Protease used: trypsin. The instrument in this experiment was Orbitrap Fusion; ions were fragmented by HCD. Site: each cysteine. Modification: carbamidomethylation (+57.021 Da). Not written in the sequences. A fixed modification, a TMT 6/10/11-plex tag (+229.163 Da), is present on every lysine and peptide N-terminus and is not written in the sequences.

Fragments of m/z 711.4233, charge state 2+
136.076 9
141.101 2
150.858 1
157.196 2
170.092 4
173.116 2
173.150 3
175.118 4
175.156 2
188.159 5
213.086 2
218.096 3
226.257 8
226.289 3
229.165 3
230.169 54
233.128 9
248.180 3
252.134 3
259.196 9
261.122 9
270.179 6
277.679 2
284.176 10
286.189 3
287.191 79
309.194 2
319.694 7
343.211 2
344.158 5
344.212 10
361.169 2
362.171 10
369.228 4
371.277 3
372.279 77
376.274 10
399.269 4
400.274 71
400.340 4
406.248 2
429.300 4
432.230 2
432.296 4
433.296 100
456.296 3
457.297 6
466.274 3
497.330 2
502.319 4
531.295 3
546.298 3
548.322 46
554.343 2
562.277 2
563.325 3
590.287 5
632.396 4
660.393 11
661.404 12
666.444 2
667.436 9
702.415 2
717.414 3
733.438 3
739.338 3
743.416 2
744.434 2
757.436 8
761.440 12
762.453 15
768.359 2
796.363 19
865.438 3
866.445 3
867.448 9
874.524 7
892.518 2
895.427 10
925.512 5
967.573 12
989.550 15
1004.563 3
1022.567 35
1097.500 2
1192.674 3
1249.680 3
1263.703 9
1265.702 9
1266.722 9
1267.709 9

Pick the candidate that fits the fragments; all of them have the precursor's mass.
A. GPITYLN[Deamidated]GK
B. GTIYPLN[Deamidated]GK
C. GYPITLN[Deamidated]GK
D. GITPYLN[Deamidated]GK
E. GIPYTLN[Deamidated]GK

The answer is E, GIPYTLN[Deamidated]GK.

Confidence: high, 99%
Peak assignments:
433.30,y2
287.19,b1
372.28,a2
400.27,b2
230.17,tag ion
548.32,y3
1022.57,y7
989.55,b7
762.45,y5
761.44,b5
661.40,y4
660.39,b4
376.27,y1
362.17,int PYT
136.08,imm(Y)
261.12,int PY
233.13,int PY-CO
259.20,a1
874.52,b6
344.16,int PYT-H2O
925.51,y6
632.40,a4
1004.56,y7-H2O
733.44,a5
531.30,y3-NH3
743.42,b5-H2O
702.42,parent-H2O++
497.33,b3
744.43,y5-H2O